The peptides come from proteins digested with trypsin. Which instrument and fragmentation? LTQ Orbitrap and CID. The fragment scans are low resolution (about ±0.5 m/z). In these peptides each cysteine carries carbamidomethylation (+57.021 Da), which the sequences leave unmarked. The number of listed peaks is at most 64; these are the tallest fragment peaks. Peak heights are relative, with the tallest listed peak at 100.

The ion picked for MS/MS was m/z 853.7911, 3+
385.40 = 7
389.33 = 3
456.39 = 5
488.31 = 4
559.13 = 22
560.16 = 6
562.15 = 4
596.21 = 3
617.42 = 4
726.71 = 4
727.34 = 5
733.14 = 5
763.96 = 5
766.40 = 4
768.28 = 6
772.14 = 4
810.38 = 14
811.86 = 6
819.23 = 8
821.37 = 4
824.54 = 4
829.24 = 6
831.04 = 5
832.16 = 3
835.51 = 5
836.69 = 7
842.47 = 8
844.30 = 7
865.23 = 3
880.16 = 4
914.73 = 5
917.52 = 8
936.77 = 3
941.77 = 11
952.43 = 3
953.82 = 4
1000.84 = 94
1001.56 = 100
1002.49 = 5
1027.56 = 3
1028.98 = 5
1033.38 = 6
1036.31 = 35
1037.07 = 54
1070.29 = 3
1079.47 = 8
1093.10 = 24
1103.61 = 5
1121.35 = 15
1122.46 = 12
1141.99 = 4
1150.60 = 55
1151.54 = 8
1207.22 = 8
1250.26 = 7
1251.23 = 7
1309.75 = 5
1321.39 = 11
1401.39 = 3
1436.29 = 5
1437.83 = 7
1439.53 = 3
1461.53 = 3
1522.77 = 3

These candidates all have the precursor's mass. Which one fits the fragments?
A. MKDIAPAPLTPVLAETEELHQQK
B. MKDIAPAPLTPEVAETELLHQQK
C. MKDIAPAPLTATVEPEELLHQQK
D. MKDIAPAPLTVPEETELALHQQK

Selected: C, MKDIAPAPLTATVEPEELLHQQK. Matched b and y fragment ions: 16 for A, 14 for B, 18 for C and 14 for D.

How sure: 0.99
Interpreted peaks: 559.13: b5, 560.16: b5 isotope, 727.34: b7, 766.40: y6, 768.28: b15 2+, 810.38: y22 3+, 811.86: y14 2+, 952.43: y17 2+, 953.82: b18 2+, 1000.84: y18 2+, 1036.31: y19 2+, 1079.47: b20 2+, 1093.10: y20 2+, 1121.35: y9, 1122.46: y9 isotope, 1150.60: y21 2+, 1207.22: b22 2+